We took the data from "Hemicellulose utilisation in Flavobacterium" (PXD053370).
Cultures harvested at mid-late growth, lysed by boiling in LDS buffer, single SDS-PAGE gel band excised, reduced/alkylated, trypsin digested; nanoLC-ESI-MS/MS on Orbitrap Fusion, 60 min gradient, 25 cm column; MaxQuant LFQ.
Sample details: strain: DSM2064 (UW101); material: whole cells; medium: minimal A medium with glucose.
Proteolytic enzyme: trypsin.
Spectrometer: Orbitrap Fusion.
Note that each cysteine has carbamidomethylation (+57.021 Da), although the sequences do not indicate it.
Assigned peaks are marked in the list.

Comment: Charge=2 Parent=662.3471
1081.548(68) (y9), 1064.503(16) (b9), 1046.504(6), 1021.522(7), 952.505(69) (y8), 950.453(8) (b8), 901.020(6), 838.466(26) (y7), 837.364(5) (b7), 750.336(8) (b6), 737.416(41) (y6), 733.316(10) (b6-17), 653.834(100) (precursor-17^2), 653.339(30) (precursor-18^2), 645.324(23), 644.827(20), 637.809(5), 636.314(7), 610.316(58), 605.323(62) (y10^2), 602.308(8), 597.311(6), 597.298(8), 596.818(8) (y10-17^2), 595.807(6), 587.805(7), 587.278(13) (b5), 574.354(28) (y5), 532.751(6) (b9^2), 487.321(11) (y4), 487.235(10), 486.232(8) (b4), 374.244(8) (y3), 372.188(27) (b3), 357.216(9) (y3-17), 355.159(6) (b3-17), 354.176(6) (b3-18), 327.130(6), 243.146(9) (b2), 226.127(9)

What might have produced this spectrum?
{"NKENTYSLNIK": "very strong, 99%"}

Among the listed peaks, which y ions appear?
y3, y4, y5, y6, y7, y8, y9 and y10.

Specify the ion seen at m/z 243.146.
The ion observed at m/z 243.146 is b2. It represents the first 2 residues (NK), charge 1+.

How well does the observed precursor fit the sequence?
m/z calculated: 662.3488. Resulting error: -2.6 ppm.